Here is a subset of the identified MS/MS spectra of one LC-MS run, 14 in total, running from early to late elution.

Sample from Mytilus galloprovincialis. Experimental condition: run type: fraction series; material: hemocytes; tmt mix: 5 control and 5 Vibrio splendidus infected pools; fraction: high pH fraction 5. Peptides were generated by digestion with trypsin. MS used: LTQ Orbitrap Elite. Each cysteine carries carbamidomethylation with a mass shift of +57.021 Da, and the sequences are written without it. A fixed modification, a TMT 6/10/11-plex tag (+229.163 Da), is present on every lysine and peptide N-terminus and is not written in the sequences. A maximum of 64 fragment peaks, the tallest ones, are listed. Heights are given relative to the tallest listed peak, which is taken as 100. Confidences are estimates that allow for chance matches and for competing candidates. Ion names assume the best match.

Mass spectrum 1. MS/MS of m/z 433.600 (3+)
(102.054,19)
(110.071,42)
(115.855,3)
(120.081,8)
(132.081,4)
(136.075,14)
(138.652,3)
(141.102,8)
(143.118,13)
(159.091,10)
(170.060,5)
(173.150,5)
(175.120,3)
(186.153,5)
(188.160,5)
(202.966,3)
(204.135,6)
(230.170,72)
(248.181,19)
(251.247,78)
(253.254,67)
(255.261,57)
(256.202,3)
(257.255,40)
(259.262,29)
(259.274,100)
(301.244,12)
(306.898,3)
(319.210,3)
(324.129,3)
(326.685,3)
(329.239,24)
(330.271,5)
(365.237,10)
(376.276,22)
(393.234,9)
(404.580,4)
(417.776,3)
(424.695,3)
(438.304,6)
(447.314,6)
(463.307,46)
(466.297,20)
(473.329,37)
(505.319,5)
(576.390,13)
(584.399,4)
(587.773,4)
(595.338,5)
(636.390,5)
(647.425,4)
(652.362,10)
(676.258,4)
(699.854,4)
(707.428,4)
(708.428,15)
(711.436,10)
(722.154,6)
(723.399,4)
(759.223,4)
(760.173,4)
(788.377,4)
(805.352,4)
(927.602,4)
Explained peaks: 376.276 (y1 +K); 463.307 (y2 +S); 576.390 (y3 +L); 647.425 (y4 +A); 329.239 (b1 +V); 466.297 (b2 +H); 595.338 (b3 +E); 652.362 (b4 +G); 326.685 (b4^2); 723.399 (b5 +A); 301.244 (a1); 438.304 (a2); 324.129 (internal HEG); 102.054 (immonium E); 110.071 (immonium H); 230.170 (cleaved tag)
First choice: VHEGALSK
Confidence: near certain
Competing matches: none found
Formula: C52[13C]8H101N13[15N]2O16 | Monoisotopic mass: 1297.7760 Da

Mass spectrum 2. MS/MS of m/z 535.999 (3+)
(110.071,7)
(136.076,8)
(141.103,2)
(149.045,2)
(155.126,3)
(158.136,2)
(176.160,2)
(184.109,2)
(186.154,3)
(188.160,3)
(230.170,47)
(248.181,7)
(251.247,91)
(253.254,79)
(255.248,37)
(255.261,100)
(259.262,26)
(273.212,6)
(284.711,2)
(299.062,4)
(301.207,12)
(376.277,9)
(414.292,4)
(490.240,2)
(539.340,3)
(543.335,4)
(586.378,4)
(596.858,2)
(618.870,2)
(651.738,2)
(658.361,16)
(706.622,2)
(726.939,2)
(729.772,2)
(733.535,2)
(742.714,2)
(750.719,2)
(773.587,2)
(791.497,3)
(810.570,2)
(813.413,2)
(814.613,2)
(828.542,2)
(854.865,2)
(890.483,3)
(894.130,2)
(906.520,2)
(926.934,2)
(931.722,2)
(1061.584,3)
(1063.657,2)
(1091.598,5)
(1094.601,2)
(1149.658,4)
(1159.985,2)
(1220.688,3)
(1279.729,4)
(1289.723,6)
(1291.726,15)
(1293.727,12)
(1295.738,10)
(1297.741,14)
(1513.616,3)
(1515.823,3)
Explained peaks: 376.277 (y1 +K); 733.535 (y2 +K); 1063.657 (y5 +DSQ); 596.858 (y6^2 +E); 301.207 (b1 +A); 414.292 (b2 +L); 543.335 (b3 +E); 658.361 (b4 +D); 273.212 (a1); 230.170 (cleaved tag)
First choice: ALEDSQKK
Confidence: very likely
Competing matches: none found
Formula: C62[13C]12H127N14[15N]3O21 | Monoisotopic mass: 1604.9706 Da

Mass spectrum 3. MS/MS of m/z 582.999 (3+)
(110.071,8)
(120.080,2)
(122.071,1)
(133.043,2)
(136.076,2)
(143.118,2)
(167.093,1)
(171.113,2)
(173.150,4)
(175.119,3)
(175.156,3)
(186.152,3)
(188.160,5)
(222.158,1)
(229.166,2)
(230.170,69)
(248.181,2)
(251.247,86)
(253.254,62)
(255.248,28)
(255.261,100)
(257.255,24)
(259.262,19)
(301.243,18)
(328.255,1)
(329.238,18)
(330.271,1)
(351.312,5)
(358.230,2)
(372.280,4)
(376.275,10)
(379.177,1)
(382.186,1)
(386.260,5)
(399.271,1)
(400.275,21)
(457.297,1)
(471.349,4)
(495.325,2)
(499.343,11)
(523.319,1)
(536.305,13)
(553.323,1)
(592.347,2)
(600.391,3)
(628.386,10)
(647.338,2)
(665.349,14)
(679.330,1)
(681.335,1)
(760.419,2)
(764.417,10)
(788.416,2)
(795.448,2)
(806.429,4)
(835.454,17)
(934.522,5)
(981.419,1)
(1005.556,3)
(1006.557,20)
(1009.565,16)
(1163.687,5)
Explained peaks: 175.119 (y1 +R); 553.323 (y4 +LQH); 795.448 (y6 +LE); 329.238 (b1 +V); 386.260 (b2 +G); 523.319 (b3 +H); 301.243 (a1); 495.325 (a3); 110.071 (immonium H); 230.170 (cleaved tag)
First choice: VGHSTQILELQHR
Confidence: very likely
Competing matches: none found
Formula: C73[13C]4H128N23[15N]O22 | Monoisotopic mass: 1745.9740 Da

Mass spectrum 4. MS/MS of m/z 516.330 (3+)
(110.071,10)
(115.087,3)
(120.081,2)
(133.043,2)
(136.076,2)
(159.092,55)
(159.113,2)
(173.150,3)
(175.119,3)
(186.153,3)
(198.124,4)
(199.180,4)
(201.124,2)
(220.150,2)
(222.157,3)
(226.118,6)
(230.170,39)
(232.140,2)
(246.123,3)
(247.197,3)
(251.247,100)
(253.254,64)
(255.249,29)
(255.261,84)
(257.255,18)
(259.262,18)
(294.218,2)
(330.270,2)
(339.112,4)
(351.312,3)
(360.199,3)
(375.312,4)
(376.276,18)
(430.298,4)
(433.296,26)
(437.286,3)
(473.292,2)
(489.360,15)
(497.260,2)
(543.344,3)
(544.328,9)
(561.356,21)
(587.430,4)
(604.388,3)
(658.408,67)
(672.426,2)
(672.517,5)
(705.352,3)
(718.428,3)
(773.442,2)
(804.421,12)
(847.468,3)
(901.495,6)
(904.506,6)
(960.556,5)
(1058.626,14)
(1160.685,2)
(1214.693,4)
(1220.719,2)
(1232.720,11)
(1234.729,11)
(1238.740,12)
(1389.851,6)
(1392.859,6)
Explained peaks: 376.276 (y1 +K); 489.360 (y2 +I); 604.388 (y3 +D); 718.428 (y4 +N); 847.468 (y5 +E); 960.556 (y6 +L); 587.430 (b1 +K); 294.218 (b1^2); 1058.626 (b5); 672.517 (a2); 230.170 (cleaved tag)
First choice: KLENDIK
Confidence: very likely
Competing matches: none found
Formula: C61[13C]12H126N13[15N]3O19 | Monoisotopic mass: 1545.9699 Da

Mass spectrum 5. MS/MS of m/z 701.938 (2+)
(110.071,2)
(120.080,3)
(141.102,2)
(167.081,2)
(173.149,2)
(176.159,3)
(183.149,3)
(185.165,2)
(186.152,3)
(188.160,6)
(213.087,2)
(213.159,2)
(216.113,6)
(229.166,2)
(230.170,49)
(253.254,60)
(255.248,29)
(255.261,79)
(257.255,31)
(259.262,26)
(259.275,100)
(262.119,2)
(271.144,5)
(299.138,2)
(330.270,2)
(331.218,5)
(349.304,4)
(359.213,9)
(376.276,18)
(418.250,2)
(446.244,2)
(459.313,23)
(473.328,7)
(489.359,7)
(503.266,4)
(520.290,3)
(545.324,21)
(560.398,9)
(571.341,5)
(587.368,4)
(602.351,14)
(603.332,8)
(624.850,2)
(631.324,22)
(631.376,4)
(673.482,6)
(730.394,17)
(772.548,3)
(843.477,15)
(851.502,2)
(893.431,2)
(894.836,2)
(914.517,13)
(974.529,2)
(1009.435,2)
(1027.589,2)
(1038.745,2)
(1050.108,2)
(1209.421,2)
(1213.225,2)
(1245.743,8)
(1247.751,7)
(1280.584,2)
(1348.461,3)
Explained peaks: 376.276 (y1 +K); 489.359 (y2 +I); 560.398 (y3 +A); 673.482 (y4 +L); 772.548 (y5 +V); 359.213 (b1 +E); 446.244 (b2 +S); 503.266 (b3 +G); 631.324 (b4 +Q); 730.394 (b5 +V); 843.477 (b6 +L); 914.517 (b7 +A); 1027.589 (b8 +I); 331.218 (a1); 418.250 (a2); 603.332 (a4); 230.170 (cleaved tag)
First choice: ESGQVLAIK
Confidence: near certain
Competing matches: none found
Formula: C57[13C]8H113N13[15N]2O18 | Monoisotopic mass: 1401.8597 Da

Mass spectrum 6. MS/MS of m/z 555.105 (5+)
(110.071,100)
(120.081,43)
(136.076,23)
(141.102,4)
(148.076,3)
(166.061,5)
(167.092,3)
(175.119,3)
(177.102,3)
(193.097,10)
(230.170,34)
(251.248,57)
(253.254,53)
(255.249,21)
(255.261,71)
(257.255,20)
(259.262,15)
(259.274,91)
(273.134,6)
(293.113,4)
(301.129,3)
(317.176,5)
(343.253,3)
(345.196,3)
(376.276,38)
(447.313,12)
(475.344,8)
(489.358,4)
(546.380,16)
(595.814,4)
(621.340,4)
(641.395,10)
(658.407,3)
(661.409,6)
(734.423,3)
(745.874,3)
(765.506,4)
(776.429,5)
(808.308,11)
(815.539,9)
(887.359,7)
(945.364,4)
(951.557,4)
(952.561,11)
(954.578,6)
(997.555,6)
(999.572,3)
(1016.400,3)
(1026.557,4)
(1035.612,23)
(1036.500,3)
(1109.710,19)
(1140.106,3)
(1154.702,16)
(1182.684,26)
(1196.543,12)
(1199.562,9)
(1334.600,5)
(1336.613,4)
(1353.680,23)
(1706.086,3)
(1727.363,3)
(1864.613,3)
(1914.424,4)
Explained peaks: 376.276 (y1 +K); 475.344 (y2 +V); 546.380 (y3 +A); 661.409 (y4 +D); 776.429 (y5 +D); 595.814 (y8^2 +EER); 1353.680 (y9 +Y); 745.874 (y10^2 +H); 1036.500 (y15^2); 343.253 (b1 +I); 815.539 (b3 +KD); 1035.612 (b5 +YG); 1182.684 (b6 +F); 1154.702 (a6); 110.071 (immonium H); 120.081 (immonium F); 136.076 (immonium Y); 230.170 (cleaved tag)
First choice: IKDYGFVHYEERDDAVK
Confidence: near certain
Competing matches: none found
Formula: C118[13C]12H198N27[15N]3O36 | Monoisotopic mass: 2770.4899 Da

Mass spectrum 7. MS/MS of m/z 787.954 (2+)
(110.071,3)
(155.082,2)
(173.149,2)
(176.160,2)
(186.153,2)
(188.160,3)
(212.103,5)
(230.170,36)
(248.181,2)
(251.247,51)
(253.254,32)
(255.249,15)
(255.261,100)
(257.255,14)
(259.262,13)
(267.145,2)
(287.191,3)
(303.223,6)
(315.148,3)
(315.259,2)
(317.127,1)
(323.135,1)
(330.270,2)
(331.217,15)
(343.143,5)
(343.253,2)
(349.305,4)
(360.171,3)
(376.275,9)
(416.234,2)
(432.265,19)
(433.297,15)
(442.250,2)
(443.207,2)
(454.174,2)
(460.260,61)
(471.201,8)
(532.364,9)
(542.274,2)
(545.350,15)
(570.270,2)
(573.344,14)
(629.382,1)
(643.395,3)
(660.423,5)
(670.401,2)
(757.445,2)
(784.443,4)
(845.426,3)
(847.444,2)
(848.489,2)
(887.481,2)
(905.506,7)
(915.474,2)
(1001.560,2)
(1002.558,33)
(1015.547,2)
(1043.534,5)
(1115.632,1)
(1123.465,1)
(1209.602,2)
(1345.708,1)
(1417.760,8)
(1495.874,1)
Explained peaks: 376.275 (y1 +K); 433.297 (y2 +G); 532.364 (y3 +V); 660.423 (y4 +Q); 848.489 (y6 +GM); 905.506 (y7 +G); 1002.558 (y8 +P); 331.217 (b1 +T); 460.260 (b2 +E); 573.344 (b3 +I); 670.401 (b4 +P); 784.443 (b6 +GG); 915.474 (b7 +M); 1043.534 (b8 +Q); 643.395 (y4-17); 416.234 (y6-17^2); 442.250 (b2-18); 303.223 (a1); 432.265 (a2); 545.350 (a3); 887.481 (a7); 1015.547 (a8); 212.103 (internal PGG); 317.127 (internal GMQ); 343.143 (internal PGGM); 471.201 (internal PGGMQ); 570.270 (internal PGGMQV); 230.170 (cleaved tag)
First choice: TEIPGGMQVGK
Confidence: near certain
Competing matches: none found
Formula: C63[13C]8H121N15[15N]2O20S | Monoisotopic mass: 1573.8904 Da

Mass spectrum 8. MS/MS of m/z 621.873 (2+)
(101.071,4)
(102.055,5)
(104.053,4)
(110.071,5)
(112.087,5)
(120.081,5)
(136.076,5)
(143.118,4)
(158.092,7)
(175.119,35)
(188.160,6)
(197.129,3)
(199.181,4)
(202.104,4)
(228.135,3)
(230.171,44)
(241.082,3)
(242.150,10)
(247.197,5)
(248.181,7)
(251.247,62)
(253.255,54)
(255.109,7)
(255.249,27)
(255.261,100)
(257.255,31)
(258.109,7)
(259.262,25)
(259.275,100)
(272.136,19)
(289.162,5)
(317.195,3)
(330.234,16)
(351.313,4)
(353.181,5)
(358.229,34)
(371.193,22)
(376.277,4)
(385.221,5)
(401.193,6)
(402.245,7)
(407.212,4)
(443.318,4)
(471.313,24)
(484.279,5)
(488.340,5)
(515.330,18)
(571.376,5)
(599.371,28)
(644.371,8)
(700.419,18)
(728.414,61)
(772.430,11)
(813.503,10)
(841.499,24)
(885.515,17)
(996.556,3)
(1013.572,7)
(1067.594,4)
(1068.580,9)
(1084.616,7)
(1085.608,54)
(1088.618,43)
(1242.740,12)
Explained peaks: 175.119 (y1 +R); 289.162 (y2 +N); 402.245 (y3 +L); 515.330 (y4 +L); 644.371 (y5 +E); 772.430 (y6 +Q); 885.515 (y7 +L); 358.229 (b1 +Q); 471.313 (b2 +L); 599.371 (b3 +Q); 728.414 (b4 +E); 841.499 (b5 +L); 158.092 (y1-17); 272.136 (y2-17); 385.221 (y3-17); 330.234 (a1); 443.318 (a2); 571.376 (a3); 700.419 (a4); 813.503 (a5); 1242.740 (p); 353.181 (internal LQE-18); 371.193 (internal LQE); 484.279 (internal LQEL); 101.071 (immonium Q); 102.055 (immonium E); 112.087 (immonium R-17); 230.171 (cleaved tag)
First choice: QLQELLNR
Confidence: near certain
Competing matches: none found
Formula: C51[13C]4H96N15[15N]O16 | Monoisotopic mass: 1241.7295 Da

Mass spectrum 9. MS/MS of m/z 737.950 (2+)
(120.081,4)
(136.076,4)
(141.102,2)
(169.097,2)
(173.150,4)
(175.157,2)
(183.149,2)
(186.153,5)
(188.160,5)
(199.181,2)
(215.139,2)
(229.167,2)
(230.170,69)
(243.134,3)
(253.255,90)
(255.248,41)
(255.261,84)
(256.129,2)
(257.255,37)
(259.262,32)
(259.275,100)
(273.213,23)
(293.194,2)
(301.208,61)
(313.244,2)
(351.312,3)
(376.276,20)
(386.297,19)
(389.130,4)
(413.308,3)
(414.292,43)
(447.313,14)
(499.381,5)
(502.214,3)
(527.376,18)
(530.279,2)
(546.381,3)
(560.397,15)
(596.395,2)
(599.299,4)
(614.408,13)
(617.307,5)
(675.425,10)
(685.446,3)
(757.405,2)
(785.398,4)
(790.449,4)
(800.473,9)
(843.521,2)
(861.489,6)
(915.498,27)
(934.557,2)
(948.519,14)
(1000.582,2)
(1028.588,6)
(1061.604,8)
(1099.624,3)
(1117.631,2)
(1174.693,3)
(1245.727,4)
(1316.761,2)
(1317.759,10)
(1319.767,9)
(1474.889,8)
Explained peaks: 376.276 (y1 +K); 447.313 (y2 +A); 560.397 (y3 +L); 675.425 (y4 +D); 790.449 (y5 +D); 861.489 (y6 +A); 948.519 (y7 +S); 1061.604 (y8 +I); 1174.693 (y9 +I); 301.208 (b1 +A); 414.292 (b2 +I); 527.376 (b3 +I); 614.408 (b4 +S); 685.446 (b5 +A); 800.473 (b6 +D); 915.498 (b7 +D); 1028.588 (b8 +L); 1099.624 (b9 +A); 596.395 (b4-18); 273.213 (a1); 386.297 (a2); 499.381 (a3); 1000.582 (a8); 1474.889 (p); 389.130 (internal SADD); 230.170 (cleaved tag)
First choice: AIISADDLAK
Confidence: near certain
Competing matches: none found
Formula: C60[13C]8H117N13[15N]2O20 | Monoisotopic mass: 1473.8808 Da

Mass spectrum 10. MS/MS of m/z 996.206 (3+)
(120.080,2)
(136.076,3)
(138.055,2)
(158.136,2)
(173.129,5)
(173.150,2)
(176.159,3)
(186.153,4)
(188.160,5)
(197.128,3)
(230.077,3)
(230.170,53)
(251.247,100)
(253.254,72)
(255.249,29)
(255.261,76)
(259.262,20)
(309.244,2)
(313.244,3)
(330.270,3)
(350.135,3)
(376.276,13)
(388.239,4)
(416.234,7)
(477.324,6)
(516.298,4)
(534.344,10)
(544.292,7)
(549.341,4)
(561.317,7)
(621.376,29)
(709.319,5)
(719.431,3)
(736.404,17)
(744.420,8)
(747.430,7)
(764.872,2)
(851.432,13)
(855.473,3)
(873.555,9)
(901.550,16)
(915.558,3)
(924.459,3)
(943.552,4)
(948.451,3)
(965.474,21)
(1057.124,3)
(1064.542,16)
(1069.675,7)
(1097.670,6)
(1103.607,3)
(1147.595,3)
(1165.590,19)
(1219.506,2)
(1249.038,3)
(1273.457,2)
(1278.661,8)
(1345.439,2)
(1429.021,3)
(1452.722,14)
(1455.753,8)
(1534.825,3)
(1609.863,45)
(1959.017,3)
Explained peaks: 376.276 (y1 +K); 477.324 (y2 +T); 534.344 (y3 +G); 621.376 (y4 +S); 736.404 (y5 +D); 851.432 (y6 +D); 965.474 (y7 +N); 1064.542 (y8 +V); 1165.590 (y9 +T); 416.234 (b2 +GE); 544.292 (b3 +Q); 901.550 (b4 +K); 1097.670 (b6 +PV); 549.341 (b6^2); 1609.863 (b10); 948.451 (y7-17); 388.239 (a2); 516.298 (a3); 873.555 (a4); 1069.675 (a6); 350.135 (internal FSD); 709.319 (internal PVYFSD); 120.080 (immonium F); 136.076 (immonium Y); 230.170 (cleaved tag)
First choice: GEQKPVYFSDVITVNDDSGTK
Confidence: near certain
Competing matches: none found
Formula: C124[13C]12H215N28[15N]3O43 | Monoisotopic mass: 2985.5904 Da

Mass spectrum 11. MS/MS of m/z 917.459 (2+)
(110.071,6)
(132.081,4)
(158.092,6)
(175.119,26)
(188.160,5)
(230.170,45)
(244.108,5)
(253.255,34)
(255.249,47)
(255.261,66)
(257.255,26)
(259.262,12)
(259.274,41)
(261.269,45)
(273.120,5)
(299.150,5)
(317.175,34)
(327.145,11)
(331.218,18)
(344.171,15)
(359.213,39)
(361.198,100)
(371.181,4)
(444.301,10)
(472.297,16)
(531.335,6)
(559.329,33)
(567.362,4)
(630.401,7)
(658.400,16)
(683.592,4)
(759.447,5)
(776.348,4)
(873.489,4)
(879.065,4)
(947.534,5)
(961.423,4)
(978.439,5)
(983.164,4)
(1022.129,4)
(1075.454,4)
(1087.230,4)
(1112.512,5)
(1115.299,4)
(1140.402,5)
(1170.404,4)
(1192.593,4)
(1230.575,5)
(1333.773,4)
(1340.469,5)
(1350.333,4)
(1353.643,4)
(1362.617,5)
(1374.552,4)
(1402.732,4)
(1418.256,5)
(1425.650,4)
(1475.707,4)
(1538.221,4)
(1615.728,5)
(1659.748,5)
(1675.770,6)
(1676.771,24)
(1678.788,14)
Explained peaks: 175.119 (y1 +R); 361.198 (y2 +W); 776.348 (y6); 961.423 (y8 +GQ); 1362.617 (y12); 1475.707 (y13 +L); 359.213 (b1 +E); 472.297 (b2 +L); 559.329 (b3 +S); 658.400 (b4 +V); 759.447 (b5 +T); 873.489 (b6 +N); 158.092 (y1-17); 344.171 (y2-17); 331.218 (a1); 444.301 (a2); 531.335 (a3); 630.401 (a4); 273.120 (internal TNG); 230.170 (cleaved tag)
First choice: ELSVTNGQGWGDWR
Confidence: near certain
Competing matches: none found
Formula: C78[13C]4H121N22[15N]O25 | Monoisotopic mass: 1832.9009 Da

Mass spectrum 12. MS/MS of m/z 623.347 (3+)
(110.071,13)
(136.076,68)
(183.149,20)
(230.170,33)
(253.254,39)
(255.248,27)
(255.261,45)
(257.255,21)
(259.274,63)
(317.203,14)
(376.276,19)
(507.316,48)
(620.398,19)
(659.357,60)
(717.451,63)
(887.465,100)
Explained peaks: 376.276 (y1 +K); 507.316 (y2 +M); 620.398 (y3 +I); 717.451 (y4 +P); 317.203 (b1 +S); 659.357 (b4 +IND); 887.465 (b6 +LD); 136.076 (immonium Y); 230.170 (cleaved tag)
First choice: SINDLDYTPIMK
Confidence: near certain
Competing matches: none found
Formula: C78[13C]8H140N16[15N]2O25S | Monoisotopic mass: 1867.0167 Da

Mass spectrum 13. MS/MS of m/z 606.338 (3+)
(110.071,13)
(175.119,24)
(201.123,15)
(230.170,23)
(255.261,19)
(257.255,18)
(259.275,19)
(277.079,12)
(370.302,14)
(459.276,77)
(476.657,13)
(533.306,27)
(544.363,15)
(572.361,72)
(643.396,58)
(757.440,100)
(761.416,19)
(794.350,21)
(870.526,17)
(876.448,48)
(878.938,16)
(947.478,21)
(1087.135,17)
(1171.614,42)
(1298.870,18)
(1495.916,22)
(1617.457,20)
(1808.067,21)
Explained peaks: 175.119 (y1 +R); 533.306 (y5); 761.416 (y7 +DI); 876.448 (y8 +D); 947.478 (y9 +A); 459.276 (b2 +TQ); 572.361 (b3 +L); 643.396 (b4 +A); 757.440 (b5 +N); 870.526 (b6 +L); 1171.614 (b9 +ADD); 544.363 (a3); 201.123 (internal SI); 230.170 (cleaved tag)
First choice: TQLANLADDIGTSIR
Confidence: near certain
Competing matches: none found
Formula: C74[13C]4H134N21[15N]O27 | Monoisotopic mass: 1815.9893 Da

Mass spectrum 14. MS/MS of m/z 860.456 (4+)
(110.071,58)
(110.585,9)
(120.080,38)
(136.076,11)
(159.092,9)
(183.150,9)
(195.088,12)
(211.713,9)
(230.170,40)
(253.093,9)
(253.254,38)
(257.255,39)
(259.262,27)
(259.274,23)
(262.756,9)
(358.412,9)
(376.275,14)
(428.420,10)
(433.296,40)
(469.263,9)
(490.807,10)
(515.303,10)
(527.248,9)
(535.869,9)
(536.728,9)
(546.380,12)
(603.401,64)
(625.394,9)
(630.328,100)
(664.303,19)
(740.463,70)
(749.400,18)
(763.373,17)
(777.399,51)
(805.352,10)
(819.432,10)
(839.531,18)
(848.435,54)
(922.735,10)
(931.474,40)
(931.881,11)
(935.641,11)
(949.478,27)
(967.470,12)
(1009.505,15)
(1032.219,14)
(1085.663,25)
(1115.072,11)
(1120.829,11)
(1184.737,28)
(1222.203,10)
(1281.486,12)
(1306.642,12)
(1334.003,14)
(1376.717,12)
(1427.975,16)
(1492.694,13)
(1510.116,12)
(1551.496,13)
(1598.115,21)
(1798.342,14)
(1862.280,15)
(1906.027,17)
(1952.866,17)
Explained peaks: 376.275 (y1 +K); 433.296 (y2 +G); 546.380 (y3 +I); 603.401 (y4 +G); 740.463 (y5 +H); 839.531 (y6 +V); 1085.663 (y8 +FV); 1184.737 (y9 +V); 515.303 (b3 +GVE); 630.328 (b4 +D); 777.399 (b5 +F); 848.435 (b6 +A); 949.478 (b7 +T); 1306.642 (b10 +IED); 1492.694 (b12 +GE); 931.474 (b7-18); 749.400 (a5); 195.088 (internal HG); 253.093 (internal DH); 527.248 (internal PSQVD); 664.303 (internal PSQVDH); 110.071 (immonium H); 120.080 (immonium F); 230.170 (cleaved tag)
First choice: GVEDFATIEDGEPSQVDHVVFVVHGIGK
Confidence: near certain
Competing matches: none found
Formula: C149[13C]8H242N36[15N]2O48 | Monoisotopic mass: 3437.7873 Da